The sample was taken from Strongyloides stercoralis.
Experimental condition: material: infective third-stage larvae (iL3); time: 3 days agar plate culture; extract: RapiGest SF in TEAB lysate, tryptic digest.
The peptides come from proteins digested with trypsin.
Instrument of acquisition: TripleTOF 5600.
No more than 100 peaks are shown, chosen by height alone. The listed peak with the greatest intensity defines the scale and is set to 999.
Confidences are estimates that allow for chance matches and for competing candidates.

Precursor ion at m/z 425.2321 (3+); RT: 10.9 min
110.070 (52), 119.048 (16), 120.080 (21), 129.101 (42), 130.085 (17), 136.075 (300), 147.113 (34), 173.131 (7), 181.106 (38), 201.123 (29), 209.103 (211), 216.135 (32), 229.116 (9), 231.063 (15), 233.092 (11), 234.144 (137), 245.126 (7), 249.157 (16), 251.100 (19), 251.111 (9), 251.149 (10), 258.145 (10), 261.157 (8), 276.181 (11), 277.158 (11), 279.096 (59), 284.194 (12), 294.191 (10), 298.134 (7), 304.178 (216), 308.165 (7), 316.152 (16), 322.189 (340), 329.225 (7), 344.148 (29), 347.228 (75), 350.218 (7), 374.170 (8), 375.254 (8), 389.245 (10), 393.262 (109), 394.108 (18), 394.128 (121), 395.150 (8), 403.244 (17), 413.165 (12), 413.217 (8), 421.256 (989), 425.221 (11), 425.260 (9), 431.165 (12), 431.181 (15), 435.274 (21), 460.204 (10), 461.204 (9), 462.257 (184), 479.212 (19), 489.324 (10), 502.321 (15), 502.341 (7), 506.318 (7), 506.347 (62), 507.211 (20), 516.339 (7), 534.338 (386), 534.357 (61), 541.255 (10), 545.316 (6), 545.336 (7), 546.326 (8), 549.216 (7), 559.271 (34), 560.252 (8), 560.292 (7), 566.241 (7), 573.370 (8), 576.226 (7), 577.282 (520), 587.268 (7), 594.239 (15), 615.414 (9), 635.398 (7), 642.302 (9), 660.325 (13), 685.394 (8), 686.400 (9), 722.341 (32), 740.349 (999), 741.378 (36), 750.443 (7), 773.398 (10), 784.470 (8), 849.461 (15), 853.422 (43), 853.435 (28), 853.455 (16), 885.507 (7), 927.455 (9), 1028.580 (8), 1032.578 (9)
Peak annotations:
y6: 740.35
b4: 421.26
y5: 577.28
b5: 534.34
b3: 322.19
imm Y: 136.08
b3-H2O: 304.18
b2: 209.10
y4: 462.26
y2: 234.14
YDD internal: 394.13
a4: 393.26
y3: 347.23
a5: 506.35
YD internal: 279.10
imm H: 110.07
y1-H2O: 129.10
a2: 181.11
y1: 147.11
y5-H2O: 559.27
y6-H2O: 722.34
y2-H2O: 216.14
LS internal: 201.12
y7: 853.44
IYDD internal: 507.21
YD-CO internal: 251.10
y1-NH3: 130.09
b4-H2O: 403.24
DLS internal: 316.15
DD internal: 231.06
ALV internal: 284.19
a3: 294.19
b8: 927.46
y5-NH3: 560.25
y10-NH3^2: 560.29
Proposed sequence: HALVIYDDLSK (prob. 99%)
Mods: none | Elemental formula: C58H92N14O18 | Calculated mass: 1272.6714 Da | Error: +2.4 ppm | Bonds covered: 9 of 10 | Measured neutral mass: 1272.674 Da